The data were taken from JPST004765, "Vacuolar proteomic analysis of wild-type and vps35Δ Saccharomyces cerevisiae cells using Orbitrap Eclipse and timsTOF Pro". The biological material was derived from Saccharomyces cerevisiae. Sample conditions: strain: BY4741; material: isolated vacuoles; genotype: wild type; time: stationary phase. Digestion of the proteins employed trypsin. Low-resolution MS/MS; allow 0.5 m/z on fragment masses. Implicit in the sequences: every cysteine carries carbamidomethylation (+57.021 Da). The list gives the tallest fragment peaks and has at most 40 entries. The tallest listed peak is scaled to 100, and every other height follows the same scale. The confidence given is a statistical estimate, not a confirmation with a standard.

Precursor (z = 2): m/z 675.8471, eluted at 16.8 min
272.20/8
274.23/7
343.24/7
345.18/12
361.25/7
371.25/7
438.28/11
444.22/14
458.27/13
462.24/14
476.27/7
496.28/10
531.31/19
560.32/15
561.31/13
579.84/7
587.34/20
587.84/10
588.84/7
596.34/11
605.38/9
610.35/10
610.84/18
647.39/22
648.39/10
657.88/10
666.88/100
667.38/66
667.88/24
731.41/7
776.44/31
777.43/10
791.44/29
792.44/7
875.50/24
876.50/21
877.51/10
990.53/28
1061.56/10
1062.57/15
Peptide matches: {"VRDIYEVDAGTL": "99%"}
PTMs: none
Molecular formula: C59H95N15O21
Calculated monoisotopic mass: 1349.6827 Da
Precursor mass error: -2.3 ppm
Bond coverage: 7 of 11
Organism: Saccharomyces cerevisiae
Observed mass: 1349.680 Da
Peaks accounted for: 361.25 y4; 476.27 y5; 371.25 b3; 647.39 b5; 776.44 b6; 875.50 b7; 438.28 b7(2+); 990.53 b8; 1061.56 b9; 531.31 b9(2+); 610.35 b11(2+); 272.20 y3-H2O; 458.27 y5-H2O; 666.88 precursor-H2O(2+); 648.39 b5 isotope; 777.43 b6 isotope